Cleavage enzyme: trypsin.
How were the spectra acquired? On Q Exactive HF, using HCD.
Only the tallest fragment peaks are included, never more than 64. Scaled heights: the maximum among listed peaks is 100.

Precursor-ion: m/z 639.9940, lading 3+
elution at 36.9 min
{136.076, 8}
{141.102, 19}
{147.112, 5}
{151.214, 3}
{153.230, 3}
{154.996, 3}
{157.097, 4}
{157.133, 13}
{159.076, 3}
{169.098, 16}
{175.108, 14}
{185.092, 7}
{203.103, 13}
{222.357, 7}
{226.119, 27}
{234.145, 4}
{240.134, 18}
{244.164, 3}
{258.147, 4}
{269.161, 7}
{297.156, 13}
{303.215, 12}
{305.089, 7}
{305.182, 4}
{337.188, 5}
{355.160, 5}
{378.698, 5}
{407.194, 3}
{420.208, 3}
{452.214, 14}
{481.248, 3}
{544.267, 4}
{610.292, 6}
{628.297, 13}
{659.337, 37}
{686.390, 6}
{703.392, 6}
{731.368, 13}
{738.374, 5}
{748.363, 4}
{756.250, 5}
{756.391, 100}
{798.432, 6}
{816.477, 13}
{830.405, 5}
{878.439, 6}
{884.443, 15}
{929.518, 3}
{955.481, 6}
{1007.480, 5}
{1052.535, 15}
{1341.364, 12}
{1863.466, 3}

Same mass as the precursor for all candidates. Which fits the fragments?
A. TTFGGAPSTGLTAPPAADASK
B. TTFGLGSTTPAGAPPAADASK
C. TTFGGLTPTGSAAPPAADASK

TTFGLGSTTPAGAPPAADASK, labeled B. Matched b and y fragment ions: 9 for A, 12 for B and 9 for C.

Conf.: 0.99
Fragment annotation:
internal PA-CO	141.10
y1	147.11
internal AS	159.08
internal PA	169.10
a2	175.11
b2-H2O	185.09
b2	203.10
internal PAG	226.12
y2	234.15
internal PAA	240.13
internal LGS	258.15
internal PAGA	297.16
y3	305.18
internal APPA	337.19
internal PAAD	355.16
y8++	378.70
b4	407.19
y4	420.21
internal PPAAD	452.21
y6-H2O	544.27
y7	659.34
y8-H2O	738.37
y8	756.39
y10	884.44
y11	955.48
y12	1052.54